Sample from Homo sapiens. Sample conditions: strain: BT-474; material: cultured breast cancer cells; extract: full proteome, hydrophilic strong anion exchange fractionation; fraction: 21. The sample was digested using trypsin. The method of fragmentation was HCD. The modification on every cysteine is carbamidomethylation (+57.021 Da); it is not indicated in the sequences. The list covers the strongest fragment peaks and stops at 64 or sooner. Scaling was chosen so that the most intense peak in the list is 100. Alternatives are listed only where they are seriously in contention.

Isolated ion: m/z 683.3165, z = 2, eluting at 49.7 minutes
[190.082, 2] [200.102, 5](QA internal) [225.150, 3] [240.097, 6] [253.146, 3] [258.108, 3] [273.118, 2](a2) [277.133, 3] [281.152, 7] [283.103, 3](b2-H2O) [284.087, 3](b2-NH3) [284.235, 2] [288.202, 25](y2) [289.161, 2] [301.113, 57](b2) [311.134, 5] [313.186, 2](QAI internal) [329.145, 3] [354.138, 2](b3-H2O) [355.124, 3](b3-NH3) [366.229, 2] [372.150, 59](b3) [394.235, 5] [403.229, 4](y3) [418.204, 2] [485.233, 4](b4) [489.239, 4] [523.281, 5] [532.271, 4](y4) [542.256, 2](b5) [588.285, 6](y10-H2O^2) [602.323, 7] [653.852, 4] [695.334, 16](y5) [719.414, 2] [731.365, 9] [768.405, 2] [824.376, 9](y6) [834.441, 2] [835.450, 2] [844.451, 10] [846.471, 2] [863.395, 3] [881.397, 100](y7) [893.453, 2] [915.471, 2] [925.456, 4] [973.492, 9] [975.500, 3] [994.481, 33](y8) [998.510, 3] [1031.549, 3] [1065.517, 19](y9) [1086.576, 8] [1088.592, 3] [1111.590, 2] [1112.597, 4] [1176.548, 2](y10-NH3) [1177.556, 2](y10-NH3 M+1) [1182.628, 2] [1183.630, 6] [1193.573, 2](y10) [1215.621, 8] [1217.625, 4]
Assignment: [+43.0058]-EQAIGEYEDLR
Assignment confidence: almost certain, 99%
Mods: carbamylation on the N-terminus | Calculated monoisotopic mass: 1364.6208 Da | Error: -1.7 ppm | Intensity explained: 69% | Bond coverage: 9 of 10 | Precursor neutral mass: 1364.618 Da | Order not shown by the fragments: L10-R11